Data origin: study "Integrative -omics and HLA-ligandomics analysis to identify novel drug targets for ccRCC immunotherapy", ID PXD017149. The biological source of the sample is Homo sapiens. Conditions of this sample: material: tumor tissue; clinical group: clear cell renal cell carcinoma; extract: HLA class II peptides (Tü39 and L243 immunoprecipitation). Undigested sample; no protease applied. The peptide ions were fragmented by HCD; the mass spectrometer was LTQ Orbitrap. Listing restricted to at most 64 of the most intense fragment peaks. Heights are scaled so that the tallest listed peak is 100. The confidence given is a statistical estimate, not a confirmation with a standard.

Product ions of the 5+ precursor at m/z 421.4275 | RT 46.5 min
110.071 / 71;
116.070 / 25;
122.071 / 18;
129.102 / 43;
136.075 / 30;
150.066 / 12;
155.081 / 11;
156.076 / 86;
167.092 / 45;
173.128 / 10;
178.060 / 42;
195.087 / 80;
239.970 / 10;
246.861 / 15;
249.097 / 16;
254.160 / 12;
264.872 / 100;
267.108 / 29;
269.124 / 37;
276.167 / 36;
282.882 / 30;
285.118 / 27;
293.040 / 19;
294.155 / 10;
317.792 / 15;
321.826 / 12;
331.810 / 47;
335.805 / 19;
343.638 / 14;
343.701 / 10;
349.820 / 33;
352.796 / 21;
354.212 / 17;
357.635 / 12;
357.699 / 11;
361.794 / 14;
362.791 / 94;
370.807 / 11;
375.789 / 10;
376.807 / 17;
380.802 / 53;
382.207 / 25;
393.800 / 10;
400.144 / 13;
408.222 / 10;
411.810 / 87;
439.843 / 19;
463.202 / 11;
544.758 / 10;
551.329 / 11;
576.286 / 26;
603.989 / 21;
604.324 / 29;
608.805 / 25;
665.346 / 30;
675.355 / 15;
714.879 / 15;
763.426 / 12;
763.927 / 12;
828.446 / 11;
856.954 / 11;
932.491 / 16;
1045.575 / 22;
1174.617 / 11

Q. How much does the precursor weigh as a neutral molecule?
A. (m/z − 1.00728) × 5 = 2102.101 Da.

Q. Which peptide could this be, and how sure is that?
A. VGHPGNLVIKQRFSGIDEH 0.99

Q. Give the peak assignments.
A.
* 110.071 = immonium H
* 129.102 = a2
* 156.076 = y1
* 267.108 = y2-H2O
* 269.124 = internal-PGN
* 285.118 = y2
* 294.155 = b3
* 382.207 = internal-PGNL
* 400.144 = y3
* 544.758 = y9++
* 603.989 = y16+++
* 604.324 = y16+++ isotope
* 608.805 = y10++
* 665.346 = y11++
* 675.355 = b7
* 714.879 = y12++
* 828.446 = y14++
* 856.954 = y15++

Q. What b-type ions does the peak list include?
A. b3 and b7.

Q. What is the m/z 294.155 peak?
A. That peak, m/z 294.155, is b3: the first 3 residues (VGH), charge 1+.

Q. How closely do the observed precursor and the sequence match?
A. The m/z calculates to 421.4277, so the error is -0.5 ppm.

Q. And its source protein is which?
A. Nidogen-1 (NID1, P14543), residues 525 to 543.